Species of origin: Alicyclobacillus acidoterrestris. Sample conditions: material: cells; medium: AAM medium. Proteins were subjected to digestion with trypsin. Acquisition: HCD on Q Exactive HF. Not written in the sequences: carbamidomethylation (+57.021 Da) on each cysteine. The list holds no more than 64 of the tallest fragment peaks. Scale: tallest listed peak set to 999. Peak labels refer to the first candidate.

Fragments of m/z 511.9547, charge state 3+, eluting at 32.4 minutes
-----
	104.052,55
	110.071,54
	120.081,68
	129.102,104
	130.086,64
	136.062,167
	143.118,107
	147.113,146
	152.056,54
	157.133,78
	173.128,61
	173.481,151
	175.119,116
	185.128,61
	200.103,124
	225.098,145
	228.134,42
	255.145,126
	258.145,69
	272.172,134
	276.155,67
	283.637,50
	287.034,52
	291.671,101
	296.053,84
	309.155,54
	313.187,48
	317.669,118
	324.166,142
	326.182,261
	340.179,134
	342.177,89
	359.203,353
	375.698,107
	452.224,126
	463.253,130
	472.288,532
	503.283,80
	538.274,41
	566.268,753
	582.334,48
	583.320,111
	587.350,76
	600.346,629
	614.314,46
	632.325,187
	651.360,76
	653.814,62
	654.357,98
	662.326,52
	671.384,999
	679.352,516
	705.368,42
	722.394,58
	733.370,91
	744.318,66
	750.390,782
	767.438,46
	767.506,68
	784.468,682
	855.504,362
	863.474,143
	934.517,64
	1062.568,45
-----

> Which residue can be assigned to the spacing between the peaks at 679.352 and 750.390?
The step is 71.038; alanine (A) has residue mass 71.037 and matches it.

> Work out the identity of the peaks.
mz,ion
175.119,y1 +R
272.172,y2 +P
359.203,y3 +S
472.288,y4 +I
600.346,y5 +Q
671.384,y6 +A
784.468,y7 +I
855.504,y8 +A
225.098,b2 +SH
324.166,b3 +V
452.224,b4 +Q
566.268,b5 +N
283.637,b5^2
679.352,b6 +I
340.179,b6^2
750.390,b7 +A
375.698,b7^2
863.474,b8 +I
934.517,b9 +A
1062.568,b10 +Q
255.145,y2-17
342.177,y3-17
228.134,y4-17^2
582.334,y5-18
583.320,y5-17
291.671,y5-18^2
654.357,y6-17
767.438,y7-17
662.326,b6-17
538.274,a5
651.360,a6
722.394,a7
157.133,int. IA-28
185.128,int. IA
200.103,int. AQ
313.187,int. IAQ
110.071,immonium H

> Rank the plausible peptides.
SHVQNIAIAQISPR, 99%

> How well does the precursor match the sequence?
Theoretical m/z = 511.9547, thus error = 0.0 ppm.

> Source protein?
Acyltransferase (K1I37_16140, T0BNK9), residues 2 to 15.